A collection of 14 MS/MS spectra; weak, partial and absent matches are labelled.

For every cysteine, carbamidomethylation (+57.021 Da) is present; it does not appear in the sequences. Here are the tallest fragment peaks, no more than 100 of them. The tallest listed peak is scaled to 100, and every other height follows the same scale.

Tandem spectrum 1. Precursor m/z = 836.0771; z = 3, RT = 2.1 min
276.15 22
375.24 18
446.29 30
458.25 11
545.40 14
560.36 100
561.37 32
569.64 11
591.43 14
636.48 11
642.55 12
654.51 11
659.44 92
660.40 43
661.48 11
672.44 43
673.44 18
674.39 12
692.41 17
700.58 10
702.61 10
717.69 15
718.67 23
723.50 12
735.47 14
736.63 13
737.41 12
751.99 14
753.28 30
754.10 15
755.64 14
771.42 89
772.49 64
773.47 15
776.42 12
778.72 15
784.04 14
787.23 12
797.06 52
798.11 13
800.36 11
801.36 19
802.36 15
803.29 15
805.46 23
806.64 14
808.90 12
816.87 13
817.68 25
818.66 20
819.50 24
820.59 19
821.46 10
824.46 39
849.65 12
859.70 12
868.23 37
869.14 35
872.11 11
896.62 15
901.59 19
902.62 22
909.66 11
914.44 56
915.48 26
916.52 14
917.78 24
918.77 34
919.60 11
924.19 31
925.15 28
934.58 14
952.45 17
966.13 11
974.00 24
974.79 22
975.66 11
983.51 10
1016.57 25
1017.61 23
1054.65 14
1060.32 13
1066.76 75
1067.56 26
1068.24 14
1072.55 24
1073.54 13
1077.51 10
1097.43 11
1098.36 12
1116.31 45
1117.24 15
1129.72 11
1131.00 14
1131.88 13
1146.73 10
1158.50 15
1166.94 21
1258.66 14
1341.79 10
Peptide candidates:
1) VDVGSTLVE(me)SAGETMDEIVNAVTR: very likely
Ions assigned:
y2	276.15
y3	375.24
y4	446.29
b5	458.25
y5	560.36
y5 isotope	561.37
y6	659.44
y6 isotope	660.40
b7	672.44
b7 isotope	673.44
y14++	753.28
b8	771.42
y7	772.49
y7 isotope	773.47
y15++	797.06
b17++ or y16++	868.23
y8	901.59
b9	914.44
b9 isotope	915.48
b18++	924.19
b19++	974.00
b10-H2O	983.51
y9	1016.57
b21++	1066.76
b11	1072.55
b11 isotope	1073.54
b22++	1116.31
y22++	1146.73
b13	1258.66

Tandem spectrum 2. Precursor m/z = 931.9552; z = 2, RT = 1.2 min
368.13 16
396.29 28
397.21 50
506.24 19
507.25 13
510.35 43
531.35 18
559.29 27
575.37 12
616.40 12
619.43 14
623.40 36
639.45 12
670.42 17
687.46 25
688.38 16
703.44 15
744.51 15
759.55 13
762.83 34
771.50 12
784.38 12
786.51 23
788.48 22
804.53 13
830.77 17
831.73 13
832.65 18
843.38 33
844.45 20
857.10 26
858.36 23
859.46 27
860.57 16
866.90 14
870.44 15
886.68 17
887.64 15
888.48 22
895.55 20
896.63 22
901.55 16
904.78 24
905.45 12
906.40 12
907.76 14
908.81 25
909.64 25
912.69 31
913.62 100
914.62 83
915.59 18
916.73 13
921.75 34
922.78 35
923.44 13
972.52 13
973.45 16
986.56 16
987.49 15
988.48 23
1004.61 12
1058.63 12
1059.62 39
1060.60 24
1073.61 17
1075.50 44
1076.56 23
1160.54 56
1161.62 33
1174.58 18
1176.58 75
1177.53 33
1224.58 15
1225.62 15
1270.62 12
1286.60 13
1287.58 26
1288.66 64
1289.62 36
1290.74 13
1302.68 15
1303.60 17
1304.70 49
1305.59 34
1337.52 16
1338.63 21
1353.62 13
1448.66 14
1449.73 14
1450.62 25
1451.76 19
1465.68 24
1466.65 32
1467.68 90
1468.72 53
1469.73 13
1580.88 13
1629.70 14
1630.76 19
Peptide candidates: no reliable match

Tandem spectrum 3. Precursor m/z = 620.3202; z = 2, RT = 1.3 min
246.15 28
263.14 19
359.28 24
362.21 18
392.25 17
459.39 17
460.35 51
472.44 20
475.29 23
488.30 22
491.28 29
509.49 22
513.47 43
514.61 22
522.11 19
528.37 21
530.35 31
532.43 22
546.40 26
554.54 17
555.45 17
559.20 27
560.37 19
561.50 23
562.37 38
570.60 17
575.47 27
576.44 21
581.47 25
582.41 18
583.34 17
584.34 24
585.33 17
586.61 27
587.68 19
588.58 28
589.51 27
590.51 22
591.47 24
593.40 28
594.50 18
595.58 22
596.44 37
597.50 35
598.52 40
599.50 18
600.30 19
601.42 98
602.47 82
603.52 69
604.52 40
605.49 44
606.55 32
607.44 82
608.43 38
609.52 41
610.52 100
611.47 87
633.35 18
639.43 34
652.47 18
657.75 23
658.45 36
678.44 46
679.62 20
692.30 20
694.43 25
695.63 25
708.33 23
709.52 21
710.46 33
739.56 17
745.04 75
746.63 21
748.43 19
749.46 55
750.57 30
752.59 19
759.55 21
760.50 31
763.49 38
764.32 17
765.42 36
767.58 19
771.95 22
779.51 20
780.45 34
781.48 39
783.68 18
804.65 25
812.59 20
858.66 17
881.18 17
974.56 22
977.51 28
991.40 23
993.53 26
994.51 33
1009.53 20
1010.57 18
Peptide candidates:
1) VM(diox)DLAAFTLAR: very likely
Ions assigned:
y2	246.15
b2	263.14
y3	359.28
y4	460.35
b4	491.28
b5	562.37
y5	607.44
y5 isotope	608.43
b6	633.35
y6	678.44
y6 isotope	679.62
y7	749.46
y7 isotope	750.57
b7	780.45
y9	977.51
b9	994.51

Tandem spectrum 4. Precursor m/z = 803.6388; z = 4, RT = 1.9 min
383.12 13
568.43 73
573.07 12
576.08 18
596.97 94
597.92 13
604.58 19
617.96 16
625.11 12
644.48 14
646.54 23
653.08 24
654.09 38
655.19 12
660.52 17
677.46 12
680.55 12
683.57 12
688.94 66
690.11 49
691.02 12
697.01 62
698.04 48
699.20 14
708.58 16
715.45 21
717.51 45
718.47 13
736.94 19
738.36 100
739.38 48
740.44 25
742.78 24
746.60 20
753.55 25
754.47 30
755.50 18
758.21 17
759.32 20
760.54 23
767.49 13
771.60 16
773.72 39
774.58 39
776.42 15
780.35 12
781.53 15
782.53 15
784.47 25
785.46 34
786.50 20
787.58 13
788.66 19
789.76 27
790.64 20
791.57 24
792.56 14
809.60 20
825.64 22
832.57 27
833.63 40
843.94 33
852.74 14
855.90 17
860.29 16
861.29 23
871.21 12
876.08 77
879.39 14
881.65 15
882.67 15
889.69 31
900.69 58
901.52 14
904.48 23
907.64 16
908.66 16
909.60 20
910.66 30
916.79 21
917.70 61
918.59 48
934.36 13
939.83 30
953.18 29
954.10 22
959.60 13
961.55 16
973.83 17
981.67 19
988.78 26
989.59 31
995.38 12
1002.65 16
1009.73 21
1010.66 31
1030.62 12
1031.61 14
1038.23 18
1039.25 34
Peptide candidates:
1) TAGSSGANPFACIAAGIASLW(ox)GPAHGGANEAALK: long shot
Ions assigned:
y12++	568.43
y13++	596.97
b17++ or y8	773.72
b18++	809.60
y17++	833.63
b20++ or y19-H2O++	909.60
b11	961.55
y21++	989.59
b21++	1010.66
b22++	1039.25

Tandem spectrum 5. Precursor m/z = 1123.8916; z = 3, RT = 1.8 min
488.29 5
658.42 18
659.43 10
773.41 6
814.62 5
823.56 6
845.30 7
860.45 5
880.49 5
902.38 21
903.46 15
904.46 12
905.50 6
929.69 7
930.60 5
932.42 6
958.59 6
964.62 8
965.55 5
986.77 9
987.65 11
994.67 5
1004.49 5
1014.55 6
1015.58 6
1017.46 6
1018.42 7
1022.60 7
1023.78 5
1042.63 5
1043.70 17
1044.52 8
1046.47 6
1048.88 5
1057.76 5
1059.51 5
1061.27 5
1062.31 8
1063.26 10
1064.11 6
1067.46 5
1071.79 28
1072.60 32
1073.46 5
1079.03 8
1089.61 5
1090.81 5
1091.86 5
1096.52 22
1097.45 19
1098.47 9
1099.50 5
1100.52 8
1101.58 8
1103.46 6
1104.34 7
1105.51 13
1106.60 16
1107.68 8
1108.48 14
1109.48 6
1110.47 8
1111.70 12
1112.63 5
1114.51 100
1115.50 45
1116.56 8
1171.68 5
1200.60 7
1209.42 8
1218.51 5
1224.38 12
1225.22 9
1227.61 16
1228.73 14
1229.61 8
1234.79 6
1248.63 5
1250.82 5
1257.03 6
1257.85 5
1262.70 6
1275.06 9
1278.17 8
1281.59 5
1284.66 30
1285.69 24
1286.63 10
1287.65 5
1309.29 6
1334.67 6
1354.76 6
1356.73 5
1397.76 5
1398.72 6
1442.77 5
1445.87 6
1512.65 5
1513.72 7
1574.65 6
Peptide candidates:
1) EADYYLN(deam)EHLPDIAIVDLGLPDEDGLSLIR: very likely
Ions assigned:
y4	488.29
y6	658.42
y7	773.41
y8	902.38
y8 isotope	903.46
y26+++	964.62
b17++	986.77
y9	1017.46
b18++	1043.70
b19++	1071.79
y10-H2O	1096.52
y10-H2O isotope	1097.45
a9 or y21-H2O++	1108.48
y10	1114.51
y10 isotope	1115.50
y11	1227.61
y11 isotope	1228.73
y23++	1250.82
y12	1284.66
y12 isotope	1285.69
y13	1397.76
b13	1574.65

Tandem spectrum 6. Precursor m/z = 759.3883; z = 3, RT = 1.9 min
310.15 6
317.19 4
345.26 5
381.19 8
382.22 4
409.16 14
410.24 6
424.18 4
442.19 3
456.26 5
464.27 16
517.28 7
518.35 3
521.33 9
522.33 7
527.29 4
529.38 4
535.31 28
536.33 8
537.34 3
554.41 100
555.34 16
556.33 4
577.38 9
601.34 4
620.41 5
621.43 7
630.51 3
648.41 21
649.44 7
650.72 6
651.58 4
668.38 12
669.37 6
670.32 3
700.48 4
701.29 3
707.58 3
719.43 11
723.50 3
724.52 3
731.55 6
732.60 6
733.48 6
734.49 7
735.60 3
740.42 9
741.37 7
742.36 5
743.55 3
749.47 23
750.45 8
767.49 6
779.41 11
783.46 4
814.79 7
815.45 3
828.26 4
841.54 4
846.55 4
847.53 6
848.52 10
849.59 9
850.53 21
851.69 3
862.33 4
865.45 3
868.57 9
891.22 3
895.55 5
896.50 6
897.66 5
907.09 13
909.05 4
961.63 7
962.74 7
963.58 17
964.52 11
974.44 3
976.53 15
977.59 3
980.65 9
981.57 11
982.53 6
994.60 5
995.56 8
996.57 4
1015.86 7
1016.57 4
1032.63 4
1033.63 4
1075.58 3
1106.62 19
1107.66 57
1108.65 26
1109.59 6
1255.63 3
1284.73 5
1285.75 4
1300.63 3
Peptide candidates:
1) GTPGFSGADLANLVNE(me)AALFAAR: toss-up
Ions assigned:
y3	317.19
b5-H2O	442.19
y4	464.27
y5	577.38
y6	648.41
y6 isotope	649.44
y7	719.43
b16++	779.41
b18++	850.53
y17++	865.45
b19++	907.09
y18++	909.05
b11	974.44
y9	976.53
y9 isotope	977.59
b20++	980.65
y10	1075.58
b14	1300.63

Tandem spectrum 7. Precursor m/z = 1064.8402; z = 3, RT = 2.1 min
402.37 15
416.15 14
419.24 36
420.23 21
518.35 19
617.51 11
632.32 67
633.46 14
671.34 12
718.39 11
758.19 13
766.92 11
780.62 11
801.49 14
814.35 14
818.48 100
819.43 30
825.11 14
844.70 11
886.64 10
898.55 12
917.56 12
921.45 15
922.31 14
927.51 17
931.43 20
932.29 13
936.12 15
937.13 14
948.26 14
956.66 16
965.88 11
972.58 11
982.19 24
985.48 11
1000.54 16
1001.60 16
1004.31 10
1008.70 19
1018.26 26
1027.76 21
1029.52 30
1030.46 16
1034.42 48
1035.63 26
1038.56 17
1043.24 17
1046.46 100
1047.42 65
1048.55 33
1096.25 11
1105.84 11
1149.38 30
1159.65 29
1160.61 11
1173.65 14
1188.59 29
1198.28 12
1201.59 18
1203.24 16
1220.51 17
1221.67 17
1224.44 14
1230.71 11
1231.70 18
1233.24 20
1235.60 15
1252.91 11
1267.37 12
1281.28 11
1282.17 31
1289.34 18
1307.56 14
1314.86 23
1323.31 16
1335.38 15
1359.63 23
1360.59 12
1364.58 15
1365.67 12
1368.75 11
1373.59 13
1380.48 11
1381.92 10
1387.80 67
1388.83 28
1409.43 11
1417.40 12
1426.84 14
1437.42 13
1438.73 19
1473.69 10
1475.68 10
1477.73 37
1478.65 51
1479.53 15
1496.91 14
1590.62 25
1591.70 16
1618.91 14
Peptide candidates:
1) SCAIDQDFLDAAGILENEAIDIWNVTNGK: near certain
Ions assigned:
y4	419.24
y5	518.35
y6	632.32
y6 isotope	633.46
y7	818.48
y7 isotope	819.43
b17++	917.56
y8	931.43
y8 isotope	932.29
b18++	982.19
y9-NH3	1029.52
y9-NH3 isotope	1030.46
y9	1046.46
y9 isotope	1047.42
y10	1159.65
y10 isotope	1160.61
y11	1230.71
b23++	1281.28
b12	1307.56
y12	1359.63
y12 isotope	1360.59
b13	1364.58
b13 isotope	1365.67
b25++	1387.80
y13	1473.69
b14	1477.73
b15	1590.62
b15 isotope	1591.70

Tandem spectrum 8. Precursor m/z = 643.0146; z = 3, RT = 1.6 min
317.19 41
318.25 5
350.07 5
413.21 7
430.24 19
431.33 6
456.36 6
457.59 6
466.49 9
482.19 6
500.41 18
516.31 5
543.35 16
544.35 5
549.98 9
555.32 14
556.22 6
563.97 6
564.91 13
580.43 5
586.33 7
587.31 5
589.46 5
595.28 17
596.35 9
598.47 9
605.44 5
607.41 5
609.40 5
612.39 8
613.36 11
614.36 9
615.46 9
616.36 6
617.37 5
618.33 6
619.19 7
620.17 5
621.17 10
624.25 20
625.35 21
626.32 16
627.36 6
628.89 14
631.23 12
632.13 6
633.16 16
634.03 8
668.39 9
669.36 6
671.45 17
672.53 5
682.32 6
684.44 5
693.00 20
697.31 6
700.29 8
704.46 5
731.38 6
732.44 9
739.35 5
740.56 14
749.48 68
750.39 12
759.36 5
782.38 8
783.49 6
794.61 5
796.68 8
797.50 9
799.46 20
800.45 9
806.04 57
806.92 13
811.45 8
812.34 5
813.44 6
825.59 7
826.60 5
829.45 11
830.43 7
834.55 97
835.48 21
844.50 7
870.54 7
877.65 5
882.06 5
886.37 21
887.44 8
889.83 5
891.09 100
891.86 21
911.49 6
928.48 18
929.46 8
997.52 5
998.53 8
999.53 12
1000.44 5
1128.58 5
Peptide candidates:
1) (+26)-LGDTSLSEGLEQQLLGLK: likely
Ions assigned:
y3	317.19
y4	430.24
y4 isotope	431.33
b5-H2O	482.19
b10++	500.41
y5	543.35
y5 isotope	544.35
y10++	549.98
b11++	564.91
b6-H2O	595.28
b6-H2O isotope	596.35
b6	613.36
b12++	628.89
y6	671.45
y6 isotope	672.53
b7-H2O	682.32
b13++	693.00
b7	700.29
b14-H2O++	740.56
b14++	749.48
y7	799.46
y7 isotope	800.45
b15++	806.04
b8	829.45
b8 isotope	830.43
b16++	834.55
b9	886.37
b9 isotope	887.44
b17++	891.09
y8-NH3	911.49
y8	928.48
y8 isotope	929.46
b10	999.53
b10 isotope	1000.44
b11	1128.58

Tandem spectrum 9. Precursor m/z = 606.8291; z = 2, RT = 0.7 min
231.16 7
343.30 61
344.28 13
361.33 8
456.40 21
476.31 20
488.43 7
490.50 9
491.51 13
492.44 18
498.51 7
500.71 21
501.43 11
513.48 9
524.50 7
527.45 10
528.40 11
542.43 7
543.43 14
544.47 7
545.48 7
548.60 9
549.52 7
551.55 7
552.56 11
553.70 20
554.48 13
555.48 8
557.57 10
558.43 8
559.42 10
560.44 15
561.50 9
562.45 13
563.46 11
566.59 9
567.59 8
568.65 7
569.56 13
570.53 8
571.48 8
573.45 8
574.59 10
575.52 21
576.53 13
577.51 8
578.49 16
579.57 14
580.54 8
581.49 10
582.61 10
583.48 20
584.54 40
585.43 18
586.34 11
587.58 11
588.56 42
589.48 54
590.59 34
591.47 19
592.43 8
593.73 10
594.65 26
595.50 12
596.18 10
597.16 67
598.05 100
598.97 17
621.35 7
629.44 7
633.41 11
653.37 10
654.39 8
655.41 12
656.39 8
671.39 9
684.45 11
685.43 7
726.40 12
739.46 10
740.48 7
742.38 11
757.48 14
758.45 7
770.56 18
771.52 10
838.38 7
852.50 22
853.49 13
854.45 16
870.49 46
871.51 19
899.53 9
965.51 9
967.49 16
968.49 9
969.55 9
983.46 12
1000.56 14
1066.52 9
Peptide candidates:
1) VLTQ(deam)GEGAIPAR: likely
2) VITQ(deam)GEGAIPAR: long shot
The sequence fits with Ile and with Leu.
Ions assigned for the first candidate:
y3	343.30
y4	456.40
y5	527.45
y11++	557.57
y6	584.54
y6 isotope	585.43
precursor-H2O++	598.05
b6	629.44
b8-H2O	739.46
b8	757.48
b8 isotope	758.45
y8	770.56
y8 isotope	771.52
b9-H2O	852.50
b9	870.49
b9 isotope	871.51
y9	899.53
b10	967.49
b10 isotope	968.49
y10	1000.56

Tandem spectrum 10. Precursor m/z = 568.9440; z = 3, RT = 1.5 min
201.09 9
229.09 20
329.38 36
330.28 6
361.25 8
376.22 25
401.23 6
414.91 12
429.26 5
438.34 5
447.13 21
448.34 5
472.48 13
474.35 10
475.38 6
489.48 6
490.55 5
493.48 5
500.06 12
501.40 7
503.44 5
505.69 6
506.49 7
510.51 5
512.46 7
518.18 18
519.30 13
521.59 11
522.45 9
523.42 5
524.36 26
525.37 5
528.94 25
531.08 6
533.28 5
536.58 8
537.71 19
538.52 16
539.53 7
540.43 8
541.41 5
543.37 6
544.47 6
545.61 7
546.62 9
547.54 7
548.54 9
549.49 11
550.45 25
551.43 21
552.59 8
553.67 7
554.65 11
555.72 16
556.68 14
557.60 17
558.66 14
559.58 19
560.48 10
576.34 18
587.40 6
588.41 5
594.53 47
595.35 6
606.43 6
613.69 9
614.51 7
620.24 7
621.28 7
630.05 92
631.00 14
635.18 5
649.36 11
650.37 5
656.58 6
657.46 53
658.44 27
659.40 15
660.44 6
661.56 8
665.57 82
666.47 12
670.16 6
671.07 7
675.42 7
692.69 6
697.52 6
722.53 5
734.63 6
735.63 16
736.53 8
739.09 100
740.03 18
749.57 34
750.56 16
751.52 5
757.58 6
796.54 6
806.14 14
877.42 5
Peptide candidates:
1) (+26)-SDFAAMLDAHANFLR: likely
Ions assigned:
a2	201.09
b2	229.09
b3	376.22
y7++	414.91
b4	447.13
y8++	472.48
b5	518.18
y9++	528.94
y4	549.49
y10++	594.53
y5	620.24
y11++	630.05
b6	649.36
b6 isotope	650.37
y12++	665.57
y13++	739.09
b8	877.42

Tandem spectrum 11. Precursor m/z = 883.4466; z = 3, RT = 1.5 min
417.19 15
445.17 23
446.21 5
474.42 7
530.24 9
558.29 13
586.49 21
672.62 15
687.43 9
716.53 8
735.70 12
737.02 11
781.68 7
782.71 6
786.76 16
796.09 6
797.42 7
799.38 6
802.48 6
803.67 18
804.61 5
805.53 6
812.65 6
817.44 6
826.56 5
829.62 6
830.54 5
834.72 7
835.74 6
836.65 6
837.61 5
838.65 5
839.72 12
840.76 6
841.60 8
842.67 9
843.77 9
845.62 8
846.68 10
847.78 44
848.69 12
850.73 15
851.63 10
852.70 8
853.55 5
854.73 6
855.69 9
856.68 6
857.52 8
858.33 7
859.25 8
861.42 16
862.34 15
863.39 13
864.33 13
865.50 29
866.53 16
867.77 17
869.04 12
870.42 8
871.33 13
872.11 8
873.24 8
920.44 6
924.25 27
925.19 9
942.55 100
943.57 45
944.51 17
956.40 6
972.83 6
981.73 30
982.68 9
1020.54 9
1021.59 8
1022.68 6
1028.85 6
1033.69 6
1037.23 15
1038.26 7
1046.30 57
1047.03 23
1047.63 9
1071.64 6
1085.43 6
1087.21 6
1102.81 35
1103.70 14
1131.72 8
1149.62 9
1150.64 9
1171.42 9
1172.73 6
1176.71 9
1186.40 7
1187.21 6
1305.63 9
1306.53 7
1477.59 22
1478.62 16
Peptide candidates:
1) EE(-h2o)GFIEDFKVEGDTKPELELTLK: long shot
2) E(-h2o)EGFIEDFKVEGDTKPELELTLK: long shot
3) EEGFIE(-h2o)DFKVEGDTKPELELTLK: long shot
4) EEGFIED(-h2o)FKVEGDTKPELELTLK: long shot
Positional isomers that this scan does not fully resolve.
Ions assigned for the first candidate:
a4	417.19
b4	445.17
b4 isotope	446.21
y4	474.42
b5	558.29
y10++ or y5-NH3	586.49
y12++	672.62
b6	687.43
y6	716.53
y19+++	735.70
y13++	737.02
y14++	786.76
b7	802.48
y21+++	803.67
y7	845.62
y15++	850.73
y16++	924.25
y8	942.55
y8 isotope	943.57
y17++	981.73
y18++	1046.30
y19++	1102.81
b11	1305.63
b11 isotope	1306.53
b13	1477.59
b13 isotope	1478.62

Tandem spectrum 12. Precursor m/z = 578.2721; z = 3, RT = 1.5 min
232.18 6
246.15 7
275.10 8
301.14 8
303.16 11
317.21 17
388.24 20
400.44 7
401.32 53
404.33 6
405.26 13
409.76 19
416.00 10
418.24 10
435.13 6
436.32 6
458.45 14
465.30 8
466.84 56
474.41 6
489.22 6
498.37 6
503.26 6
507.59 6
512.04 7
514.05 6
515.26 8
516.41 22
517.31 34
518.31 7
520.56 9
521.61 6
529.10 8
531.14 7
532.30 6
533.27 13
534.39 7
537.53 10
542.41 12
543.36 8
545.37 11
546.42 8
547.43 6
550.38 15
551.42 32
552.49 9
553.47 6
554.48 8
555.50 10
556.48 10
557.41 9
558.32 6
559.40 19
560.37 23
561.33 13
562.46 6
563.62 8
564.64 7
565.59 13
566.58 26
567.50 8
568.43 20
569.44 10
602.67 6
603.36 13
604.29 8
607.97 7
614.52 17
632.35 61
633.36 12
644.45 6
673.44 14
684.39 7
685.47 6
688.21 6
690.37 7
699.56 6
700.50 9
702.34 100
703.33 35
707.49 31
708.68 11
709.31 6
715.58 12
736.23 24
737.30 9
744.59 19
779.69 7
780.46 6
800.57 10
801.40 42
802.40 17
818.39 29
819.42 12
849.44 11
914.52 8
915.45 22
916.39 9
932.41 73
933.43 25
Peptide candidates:
1) (+26)-EFWNVVNWDEAAAR: likely
Ions assigned:
y2	246.15
a2	275.10
b2	303.16
y3	317.21
y4	388.24
y7++	409.76
y8++	466.84
b3	489.22
y9++	516.41
y5	517.31
y5 isotope	518.31
b8-H2O++	542.41
b8++	551.42
b4	603.36
y6	632.35
y6 isotope	633.36
b10++	673.44
b5	702.34
b5 isotope	703.33
b12++	744.59
b6	801.40
b6 isotope	802.40
y7	818.39
y7 isotope	819.42
b7	915.45
b7 isotope	916.39
y8	932.41
y8 isotope	933.43

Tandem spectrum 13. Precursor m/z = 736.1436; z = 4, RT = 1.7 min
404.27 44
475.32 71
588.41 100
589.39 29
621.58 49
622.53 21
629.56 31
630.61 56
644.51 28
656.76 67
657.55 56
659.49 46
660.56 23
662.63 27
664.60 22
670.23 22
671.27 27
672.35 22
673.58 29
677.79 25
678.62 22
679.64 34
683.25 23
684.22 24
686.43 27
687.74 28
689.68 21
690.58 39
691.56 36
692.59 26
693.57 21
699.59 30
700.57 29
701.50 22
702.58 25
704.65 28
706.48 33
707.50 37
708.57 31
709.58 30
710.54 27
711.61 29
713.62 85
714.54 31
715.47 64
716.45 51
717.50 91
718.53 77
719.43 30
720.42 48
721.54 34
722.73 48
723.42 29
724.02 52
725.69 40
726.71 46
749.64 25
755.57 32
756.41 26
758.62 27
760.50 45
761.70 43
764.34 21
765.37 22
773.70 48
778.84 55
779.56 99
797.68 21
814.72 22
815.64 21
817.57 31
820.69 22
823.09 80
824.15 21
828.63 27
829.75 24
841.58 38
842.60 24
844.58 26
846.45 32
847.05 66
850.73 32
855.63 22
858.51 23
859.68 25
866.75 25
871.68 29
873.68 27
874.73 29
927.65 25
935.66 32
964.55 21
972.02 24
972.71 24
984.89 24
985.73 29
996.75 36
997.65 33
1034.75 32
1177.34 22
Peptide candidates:
1) FETERPSLPAIALNTDNVVLTAIANDR at M+1: very likely
Ions assigned:
y3	404.27
y4	475.32
y5	588.41
y5 isotope	589.39
b11++	621.58
y6	659.49
y6 isotope	660.56
b13-H2O++	704.65
b13++	713.62
y14++	758.62
y7	760.50
y16++	850.73
y8	873.68
b17++	935.66
y9	972.71
b19++	1034.75
b22++	1177.34

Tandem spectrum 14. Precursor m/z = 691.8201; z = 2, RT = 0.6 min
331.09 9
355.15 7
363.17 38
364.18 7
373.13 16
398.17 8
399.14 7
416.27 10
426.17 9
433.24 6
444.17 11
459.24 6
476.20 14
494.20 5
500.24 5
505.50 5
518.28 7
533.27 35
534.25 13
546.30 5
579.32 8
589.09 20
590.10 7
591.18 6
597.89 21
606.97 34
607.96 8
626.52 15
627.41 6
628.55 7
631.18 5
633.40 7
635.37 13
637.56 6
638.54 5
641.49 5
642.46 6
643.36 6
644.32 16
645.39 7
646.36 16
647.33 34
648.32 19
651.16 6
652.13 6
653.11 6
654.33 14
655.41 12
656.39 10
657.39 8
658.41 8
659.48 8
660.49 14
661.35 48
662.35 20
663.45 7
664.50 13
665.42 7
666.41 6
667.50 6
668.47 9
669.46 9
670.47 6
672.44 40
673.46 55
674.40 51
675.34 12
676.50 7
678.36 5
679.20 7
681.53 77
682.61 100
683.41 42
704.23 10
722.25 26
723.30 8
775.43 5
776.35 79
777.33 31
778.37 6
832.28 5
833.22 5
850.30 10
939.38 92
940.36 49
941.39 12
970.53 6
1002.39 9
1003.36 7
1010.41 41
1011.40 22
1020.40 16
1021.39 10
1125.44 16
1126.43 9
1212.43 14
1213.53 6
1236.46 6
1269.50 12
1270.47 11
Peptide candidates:
1) IGSDAYN(deam)QGLSEK: near certain
Ions assigned:
y6++	331.09
b4-H2O	355.15
y3	363.17
y3 isotope	364.18
b4	373.13
b5-H2O	426.17
b5	444.17
y4-NH3	459.24
y4	476.20
y5	533.27
y5 isotope	534.25
y11++	606.97
y12++	635.37
y6-NH3	644.32
y6-NH3 isotope	645.39
y6	661.35
y6 isotope	662.35
precursor-H2O++	682.61
b7-H2O	704.23
b7	722.25
b7 isotope	723.30
y7	776.35
y7 isotope	777.33
b8-H2O	832.28
b8-NH3	833.22
b8	850.30
y8	939.38
y8 isotope	940.36
b10-H2O	1002.39
y9	1010.41
y9 isotope	1011.40
b10	1020.40
b10 isotope	1021.39
y10	1125.44
y10 isotope	1126.43
y11	1212.43
y11 isotope	1213.53
b12	1236.46
y12	1269.50
y12 isotope	1270.47

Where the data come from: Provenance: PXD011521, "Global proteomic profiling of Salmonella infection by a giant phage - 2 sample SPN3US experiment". Proteolysis was carried out with trypsin. MS instrument: LTQ Orbitrap Velos. MS2 resolution: low (0.5 m/z tolerance).